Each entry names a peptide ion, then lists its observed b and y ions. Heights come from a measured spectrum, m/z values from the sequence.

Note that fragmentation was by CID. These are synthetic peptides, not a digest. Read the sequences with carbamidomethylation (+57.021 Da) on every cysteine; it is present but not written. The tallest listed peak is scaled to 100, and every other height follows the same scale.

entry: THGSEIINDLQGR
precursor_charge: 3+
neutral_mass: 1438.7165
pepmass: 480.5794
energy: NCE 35
productMz: [175.12, 192.09, 232.14, 237.15, 239.11, 256.61, 294.66, 296.14, 313.15, 351.68, 360.20, 369.69, 383.17, 408.22, 426.71, 473.28, 484.23, 512.21, 529.29, 540.77, 572.80, 588.31, 601.31, 625.29, 669.84, 702.35, 738.38, 815.44, 852.42, 967.45, 1080.53]
int: [4, 2, 31, 8, 2, 2, 5, 2, 6, 84, 79, 95, 11, 29, 26, 50, 4, 13, 2, 48, 5, 51, 7, 100, 3, 98, 56, 3, 4, 11, 1]
annotation: ["y1", "b4++", "y2", "y4++", "b2", "b5++", "y5++", "b3", "b6++", "y6++", "y3", "b7++", "b4", "y7++", "b8++", "y4", "b9++", "b5", "y9++", "b10++", "y10++", "y5", "y11++", "b6", "y12++", "y6", "b7", "y7", "b8", "b9", "b10"]

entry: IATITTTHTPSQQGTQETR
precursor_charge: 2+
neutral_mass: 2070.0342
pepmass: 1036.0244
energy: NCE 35
productMz: [399.26, 405.21, 500.31, 517.75, 519.28, 533.27, 562.80, 566.27, 601.36, 634.32, 685.33, 690.86, 691.34, 702.40, 719.37, 735.85, 769.89, 786.37, 819.40, 836.90, 839.46, 893.44, 898.44, 940.51, 943.96, 947.45, 979.48, 1124.59, 1131.54, 1232.59, 1252.65, 1369.65, 1380.71, 1437.73, 1470.69, 1571.74, 1666.84, 1672.79, 1785.87, 1795.88, 1896.93]
int: [1, 1, 2, 2, 1, 1, 1, 1, 1, 3, 1, 1, 8, 1, 1, 1, 1, 3, 8, 7, 11, 4, 1, 32, 4, 4, 4, 1, 100, 40, 3, 26, 5, 2, 12, 6, 1, 5, 2, 6, 2]
annotation: ["b4", "y3", "b5", "y9++", "b10++", "y4", "b11++", "y10++", "b6", "y5", "y12++", "b13++", "y6", "b7", "b14++", "y13++", "b15++", "y14++", "y7", "y15++", "b8", "y16++", "b17++", "b9", "y17++", "y8", "y18++", "b11", "y10", "y11", "b12", "y12", "b13", "b14", "y13", "y14", "b16", "y15", "y16", "b17", "b18"]

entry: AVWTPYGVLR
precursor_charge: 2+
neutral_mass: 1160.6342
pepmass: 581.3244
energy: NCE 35
productMz: [171.11, 175.12, 288.20, 304.18, 352.71, 357.19, 387.27, 403.23, 444.29, 458.24, 496.27, 545.81, 555.29, 607.36, 704.41, 718.36, 775.38, 805.46, 874.45, 987.53, 991.54, 1090.60]
int: [2, 1, 19, 1, 6, 11, 1, 1, 3, 38, 100, 1, 1, 2, 89, 1, 1, 33, 4, 1, 25, 1]
annotation: ["b2", "y1", "y2", "y5++", "y6++", "b3", "y3", "y7++", "y4", "b4", "y8++", "y9++", "b5", "y5", "y6", "b6", "b7", "y7", "b8", "b9", "y8", "y9"]

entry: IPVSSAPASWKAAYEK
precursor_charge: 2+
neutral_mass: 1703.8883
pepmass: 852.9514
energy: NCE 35
productMz: [276.16, 310.21, 397.24, 439.22, 484.28, 510.26, 527.27, 555.31, 562.81, 575.80, 581.29, 598.33, 611.32, 652.37, 654.83, 698.35, 709.39, 715.38, 723.40, 747.88, 779.90, 796.41, 810.44, 895.47, 982.50, 996.51, 1053.54, 1124.61, 1150.59, 1195.65, 1221.63, 1266.68, 1308.66, 1395.69, 1429.75, 1494.76, 1558.79, 1591.81]
int: [1, 2, 4, 5, 2, 7, 5, 13, 1, 4, 9, 1, 3, 2, 3, 26, 6, 2, 5, 12, 9, 76, 8, 5, 6, 4, 4, 5, 100, 5, 15, 7, 10, 14, 5, 8, 4, 1]
annotation: ["y2", "b3", "b4", "y3", "b5", "y4", "y9++", "b6", "b11++", "y10++", "y5", "b12++", "y11++", "b7", "y12++", "y13++", "y6", "b14++", "b8", "y14++", "b15++", "y15++", "b9", "y7", "y8", "b10", "y9", "b11", "y10", "b12", "y11", "b13", "y12", "y13", "b14", "y14", "b15", "y15"]

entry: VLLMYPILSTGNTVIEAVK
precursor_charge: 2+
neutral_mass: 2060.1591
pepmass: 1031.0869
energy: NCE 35
productMz: [317.22, 326.24, 446.26, 457.28, 516.29, 559.34, 616.35, 620.35, 658.41, 717.40, 721.42, 759.46, 802.95, 830.48, 868.47, 873.50, 925.01, 930.53, 943.57, 981.55, 1118.61, 1131.65, 1188.67, 1231.69, 1302.71, 1344.77, 1403.76, 1441.83, 1502.83, 1604.89, 1615.91, 1735.93, 1744.96, 1815.99, 1915.06, 1962.10]
int: [1, 2, 4, 3, 1, 6, 1, 18, 2, 3, 6, 3, 14, 9, 6, 9, 2, 27, 19, 2, 53, 3, 2, 17, 1, 4, 2, 100, 3, 10, 2, 2, 1, 1, 1, 1]
annotation: ["y3", "b3", "y4", "b4", "y10++", "y5", "y12++", "b5", "y6", "b6", "y14++", "y7", "y15++", "b7", "y16++", "y8", "y17++", "y9", "b8", "y18++", "y11", "b10", "b11", "y12", "b12", "y13", "b13", "y14", "b14", "y15", "b15", "y16", "b16", "b17", "b18", "y18"]

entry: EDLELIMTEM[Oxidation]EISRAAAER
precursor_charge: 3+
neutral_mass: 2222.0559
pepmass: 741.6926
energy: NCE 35
productMz: [245.08, 259.14, 304.16, 337.19, 358.16, 375.20, 380.71, 437.25, 446.24, 487.20, 501.77, 517.27, 575.29, 600.29, 639.81, 673.37, 690.33, 713.37, 755.85, 760.41, 812.40, 844.41, 853.90, 868.94, 873.49, 889.42, 924.94, 933.46, 945.46, 960.46, 990.00, 1002.53, 1047.51, 1074.50, 1149.57, 1221.54, 1278.61, 1350.58, 1379.66, 1463.66, 1550.70]
int: [2, 1, 1, 2, 4, 5, 3, 2, 3, 6, 5, 5, 7, 7, 11, 4, 39, 22, 100, 1, 61, 7, 1, 49, 1, 2, 5, 22, 5, 3, 13, 9, 4, 2, 1, 1, 1, 1, 1, 1, 1]
annotation: ["b2", "y5++", "y2", "y6++", "b3", "y3", "y7++", "y8++", "y4", "b4", "y9++", "y5", "y10++", "b5", "y11++", "y6", "y12++", "b6", "y13++", "y7", "y14++", "b7", "b14++", "y15++", "y8", "b15++", "b16++", "y16++", "b8", "b17++", "y17++", "y9", "y18++", "b9", "y10", "b10", "y11", "b11", "y12", "b12", "b13"]

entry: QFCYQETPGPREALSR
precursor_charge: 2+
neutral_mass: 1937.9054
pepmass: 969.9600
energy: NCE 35
productMz: [276.13, 375.24, 436.16, 443.25, 446.27, 491.78, 542.30, 575.31, 599.23, 606.82, 670.85, 727.29, 731.42, 747.33, 752.38, 782.85, 828.47, 832.40, 839.39, 856.33, 882.90, 885.49, 905.93, 957.38, 982.54, 1054.43, 1083.59, 1111.45, 1208.50, 1212.63, 1340.69, 1364.61, 1493.65, 1503.76, 1564.68, 1677.77, 1764.80]
int: [1, 6, 12, 2, 49, 15, 63, 21, 10, 8, 22, 6, 4, 1, 32, 3, 10, 47, 66, 27, 19, 15, 19, 7, 36, 2, 100, 3, 2, 5, 1, 14, 32, 3, 4, 5, 27]
annotation: ["b2", "y3", "b3", "y8++", "y4", "y9++", "y10++", "y5", "b4", "y11++", "y12++", "b5", "y6", "b12++", "y13++", "b13++", "y7", "y14++", "b14++", "b6", "b15++", "y8", "y15++", "b7", "y9", "b8", "y10", "b9", "b10", "y11", "y12", "b11", "b12", "y13", "b13", "b14", "b15"]

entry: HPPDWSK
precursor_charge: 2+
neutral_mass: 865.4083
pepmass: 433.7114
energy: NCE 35
productMz: [147.11, 224.10, 234.14, 235.12, 268.13, 316.66, 317.14, 332.17, 365.18, 420.22, 447.20, 535.25, 632.30, 633.28, 720.31, 729.36]
int: [11, 2, 11, 23, 3, 1, 3, 6, 100, 61, 23, 17, 28, 13, 9, 65]
annotation: ["y1", "b4++", "y2", "b2", "y4++", "y5++", "b5++", "b3", "y6++", "y3", "b4", "y4", "y5", "b5", "b6", "y6"]

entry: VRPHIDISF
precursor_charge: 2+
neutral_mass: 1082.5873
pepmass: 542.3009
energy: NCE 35
productMz: [166.09, 245.65, 253.12, 256.18, 302.19, 353.23, 359.70, 366.19, 366.20, 414.72, 416.25, 459.76, 481.23, 490.29, 594.31, 603.37, 718.40, 731.37, 828.43, 831.48, 918.52, 984.53]
int: [8, 1, 27, 15, 2, 1, 58, 4, 4, 1, 69, 100, 4, 12, 3, 26, 20, 1, 25, 29, 11, 1]
annotation: ["y1", "b4++", "y2", "b2", "b5++", "b3", "b6++", "y6++", "y3", "y7++", "b7++", "b8++", "y4", "b4", "y5", "b5", "b6", "y6", "y7", "b7", "b8", "y8"]